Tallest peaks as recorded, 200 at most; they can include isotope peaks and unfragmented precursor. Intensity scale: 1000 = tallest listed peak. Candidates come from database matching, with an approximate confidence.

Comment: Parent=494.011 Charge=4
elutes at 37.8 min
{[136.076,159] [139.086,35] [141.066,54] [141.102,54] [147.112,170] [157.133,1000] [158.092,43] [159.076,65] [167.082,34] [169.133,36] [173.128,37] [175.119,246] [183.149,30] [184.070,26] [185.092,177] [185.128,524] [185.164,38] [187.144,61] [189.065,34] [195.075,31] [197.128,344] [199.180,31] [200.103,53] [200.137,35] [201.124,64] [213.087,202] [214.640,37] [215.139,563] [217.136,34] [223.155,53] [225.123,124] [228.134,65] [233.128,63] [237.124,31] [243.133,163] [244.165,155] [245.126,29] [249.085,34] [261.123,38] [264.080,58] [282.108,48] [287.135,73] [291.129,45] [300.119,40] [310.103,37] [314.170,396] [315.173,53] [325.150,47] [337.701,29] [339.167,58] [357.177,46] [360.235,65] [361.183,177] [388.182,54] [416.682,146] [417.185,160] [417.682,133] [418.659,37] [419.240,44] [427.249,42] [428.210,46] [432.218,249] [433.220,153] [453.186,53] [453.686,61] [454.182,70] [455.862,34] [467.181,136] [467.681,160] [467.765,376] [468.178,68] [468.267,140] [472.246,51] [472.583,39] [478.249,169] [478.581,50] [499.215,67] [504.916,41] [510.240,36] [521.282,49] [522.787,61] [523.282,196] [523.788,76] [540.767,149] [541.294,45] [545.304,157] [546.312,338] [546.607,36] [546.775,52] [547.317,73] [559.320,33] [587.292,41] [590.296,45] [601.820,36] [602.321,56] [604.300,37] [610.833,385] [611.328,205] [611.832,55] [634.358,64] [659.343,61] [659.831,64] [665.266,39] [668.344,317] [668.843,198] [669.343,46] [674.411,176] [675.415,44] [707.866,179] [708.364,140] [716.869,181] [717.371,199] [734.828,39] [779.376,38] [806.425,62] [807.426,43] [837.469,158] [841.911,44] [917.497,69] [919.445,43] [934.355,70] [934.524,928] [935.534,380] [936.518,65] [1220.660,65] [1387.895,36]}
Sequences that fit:
1. AIEINPDSAQPYKWRGK [near certain, 99%]
PTMs: none; Elemental formula: C89H137N25O26; Calculated mass: 1972.0167 Da; Explained intensity: 64%; Observed mass: 1972.015 Da
What each peak is: 136.076 is Imm-Y, 141.066 is int(SA-H2O), 147.112 is y1, 157.133 is a2, 159.076 is int(SA), 185.092 is int(PD-CO), 185.128 is b2, 200.103 is int(AQ), 213.087 is int(PD), 215.139 is int(IE-CO), 225.123 is int(IE-H2O), 228.134 is int(IN), 233.128 is int(PY-CO), 243.133 is int(IE), 261.123 is int(PY), 282.108 is int(PDS-H2O), 287.135 is int(SAQ), 300.119 is int(PDS), 314.170 is b3, 315.173 is b3 M+1, 339.167 is int(EIN-H2O), 357.177 is int(EIN), 360.235 is y3, 419.240 is y6++, 427.249 is b4, 467.765 is y7++, 468.267 is y7++ M+1, 478.249 is y12+++, 478.581 is y12+++ M+1, 499.215 is int(PDSAQ), 523.282 is b5-H2O, 541.294 is b5, 546.312 is y4, 547.317 is y4 M+1, 601.820 is y10-H2O++, 602.321 is y10-NH3++, 610.833 is y10++, 659.343 is y11-H2O++, 659.831 is y11-NH3++, 668.344 is y11++, 668.843 is y11++ M+1, 669.343 is y11++ M+2, 674.411 is y5, 675.415 is y5 M+1, 707.866 is y12-H2O++, 708.364 is y12-H2O++ M+1, 716.869 is y12++, 717.371 is y12++ M+1, 837.469 is y6, 917.497 is y7-NH3, 934.524 is y7, 935.534 is y7 M+1, 1220.660 is y10

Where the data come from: Derived from Homo sapiens. Sample details: clinical group: rheumatoid arthritis; material: CD14+ monocytes; method: LC-MS/MS Q Exactive. Proteolytic enzyme: trypsin. Which fragmentation method? HCD.